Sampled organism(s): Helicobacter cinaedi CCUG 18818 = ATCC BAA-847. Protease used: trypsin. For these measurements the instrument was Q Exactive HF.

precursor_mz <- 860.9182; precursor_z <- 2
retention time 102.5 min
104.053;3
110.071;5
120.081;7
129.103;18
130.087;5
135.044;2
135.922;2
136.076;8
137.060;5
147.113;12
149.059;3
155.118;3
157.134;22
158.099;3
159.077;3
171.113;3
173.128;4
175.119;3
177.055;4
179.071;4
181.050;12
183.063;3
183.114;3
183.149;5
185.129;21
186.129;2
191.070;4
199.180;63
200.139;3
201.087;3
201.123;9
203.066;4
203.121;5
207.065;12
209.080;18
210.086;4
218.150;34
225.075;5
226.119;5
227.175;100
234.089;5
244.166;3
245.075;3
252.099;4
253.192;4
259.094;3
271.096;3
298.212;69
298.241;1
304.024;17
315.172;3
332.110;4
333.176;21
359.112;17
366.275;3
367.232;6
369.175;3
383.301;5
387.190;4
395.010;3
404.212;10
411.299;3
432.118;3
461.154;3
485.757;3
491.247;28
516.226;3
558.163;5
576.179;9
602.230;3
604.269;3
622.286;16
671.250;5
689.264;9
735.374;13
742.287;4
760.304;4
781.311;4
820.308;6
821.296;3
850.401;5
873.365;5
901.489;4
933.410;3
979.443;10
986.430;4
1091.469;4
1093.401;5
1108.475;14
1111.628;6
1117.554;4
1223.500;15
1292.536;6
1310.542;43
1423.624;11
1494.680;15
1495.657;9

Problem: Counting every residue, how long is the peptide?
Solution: 16 residues in total.

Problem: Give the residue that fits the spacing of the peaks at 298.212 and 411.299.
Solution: The gap amounts to 113.087; the matching residue is leucine or isoleucine (L/I) at residue mass 113.084.

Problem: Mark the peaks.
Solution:
ion	m/z
y1 +K	147.113
y2 +A	218.150
y3 +N[+0.9840]	333.176
y4 +A	404.212
y5 +S	491.247
y6 +M	622.286
y7 +L	735.374
y8 +D	850.401
y9 +E	979.443
y10 +E	1108.475
y11 +D	1223.500
y12 +S	1310.542
y13 +L	1423.624
y14 +A	1494.680
b2 +IL	227.175
b3 +A	298.212
b4 +L	411.299
y1-H2O	129.103
y1-NH3	130.087
y2-H2O	200.139
y2-NH3	201.123
y4-NH3	387.190
y6-H2O	604.269
y10-NH3	1091.469
y12-H2O	1292.536
a2	199.180
a4	383.301
int(LA-CO)	157.134
int(SA)	159.077
int(LA)	185.129
int(SD)	203.066
int(DE)	245.075
int(EE)	259.094
int(SDE)	332.110
int(SDEE)	461.154
imm(M)	104.053

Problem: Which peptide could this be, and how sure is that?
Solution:
#1 ILALSDEEDLMSAN[+0.9840]AK [high]

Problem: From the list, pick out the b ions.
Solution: b2, b3 and b4.